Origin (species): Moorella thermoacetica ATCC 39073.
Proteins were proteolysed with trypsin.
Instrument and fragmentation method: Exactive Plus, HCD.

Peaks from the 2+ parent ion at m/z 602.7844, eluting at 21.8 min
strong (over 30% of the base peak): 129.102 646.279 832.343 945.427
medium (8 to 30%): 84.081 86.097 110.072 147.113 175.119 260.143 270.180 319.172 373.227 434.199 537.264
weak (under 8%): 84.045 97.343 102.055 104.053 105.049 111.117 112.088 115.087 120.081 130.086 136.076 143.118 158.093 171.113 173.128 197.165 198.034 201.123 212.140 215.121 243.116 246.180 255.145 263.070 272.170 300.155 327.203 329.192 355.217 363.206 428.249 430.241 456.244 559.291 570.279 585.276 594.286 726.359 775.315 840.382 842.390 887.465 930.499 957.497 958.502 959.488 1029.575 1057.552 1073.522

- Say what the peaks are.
  175.119 is y1 +R | 319.172 is y3 +SG | 434.199 is y4 +D | 646.279 is y6 +PD | 775.315 is y7 +E | 832.343 is y8 +G | 945.427 is y9 +L | 1073.522 is y10 +K | 537.264 is y10(2+) | 260.143 is b2 +MK | 373.227 is b3 +L | 559.291 is b5 +GE | 158.093 is y1-NH3 | 243.116 is b2-NH3 | 355.217 is b3-H2O | 143.118 is int. LG-CO | 171.113 is int. LG | 300.155 is int. LGE | 428.249 is int. KLGE | 84.045 is E-H2O immonium | 84.081 is K-NH3 immonium | 86.097 is L/I immonium | 102.055 is E immonium | 104.053 is M immonium | 112.088 is R-NH3 immonium

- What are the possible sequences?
  MKLGEPDDSGR
Reliability: 0.99
Other candidates: none close

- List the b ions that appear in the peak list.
  b2, b3 and b5.

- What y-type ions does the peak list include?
  y1, y3, y4, y6, y7, y8, y9 and y10.